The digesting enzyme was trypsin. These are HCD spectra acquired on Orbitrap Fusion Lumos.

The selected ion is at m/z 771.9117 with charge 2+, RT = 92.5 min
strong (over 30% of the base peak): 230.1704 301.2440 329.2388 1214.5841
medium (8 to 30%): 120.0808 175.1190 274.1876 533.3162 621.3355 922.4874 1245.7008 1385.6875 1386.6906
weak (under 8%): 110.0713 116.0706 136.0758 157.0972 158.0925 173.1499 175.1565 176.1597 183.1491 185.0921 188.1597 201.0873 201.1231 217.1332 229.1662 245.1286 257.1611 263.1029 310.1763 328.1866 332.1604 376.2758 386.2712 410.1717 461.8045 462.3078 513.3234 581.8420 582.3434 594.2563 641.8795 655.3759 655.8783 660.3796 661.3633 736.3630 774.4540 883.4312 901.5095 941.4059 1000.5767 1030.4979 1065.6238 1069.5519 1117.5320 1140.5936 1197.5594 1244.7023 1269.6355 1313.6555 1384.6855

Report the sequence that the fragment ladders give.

The precursor at m/z 771.9117 with charge 2+ has a neutral mass of 1541.809 Da.

We read the y series from the C-terminus, starting from water plus a proton (19.018):
y1 175.1190: +156.1012 = R
y2 274.1876: +99.0686 = V
y? 621.3355: +347.1479 = a gap, left open
y? 736.3630: +115.0275 = D
y? 883.4312: +147.0682 = F
y? 1030.4979: +147.0667 = F
y? 1117.5320: +87.0341 = S
y? 1214.5841: +97.0521 = P
From the final y ion to the whole peptide (MH+): 328.23 = V with the terminal +229.16

b series read N-terminus first; origin at a proton (1.007):
b1 329.2388: +328.2315 = V with the terminal +229.16
b3 513.3234: +184.0846 = a gap (could be P + S, in either order)
b? 922.4874: +409.1640 = a gap, left open
b? 1069.5519: +147.0645 = F
b? 1140.5936: +71.0417 = A
b? 1269.6355: +129.0419 = E
From the last b ion up to MH+ less water: 255.17 = a gap (could be R + V, in either order)

Record: peptide (tmt)-VPSFFDFAEVR, matched; mass 1541.808 Da, calculated.

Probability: 0.99
What each peak is:
175.12  y1
274.19  y2
621.34  y5
736.36  y6
883.43  y7
1030.50  y8
1117.53  y9
1214.58  y10
329.24  b1
513.32  b3
922.49  b6
1069.55  b7
1140.59  b8
1269.64  b9
158.09  y1-NH3
257.16  y2-NH3
1197.56  y10-NH3
301.24  a1
157.10  int. PS-CO
185.09  int. PS
201.09  int. AE
263.10  int. FD
332.16  int. PSF
410.17  int. FFD
594.26  int. PSFFD
120.08  Imm-F
230.17  tag ion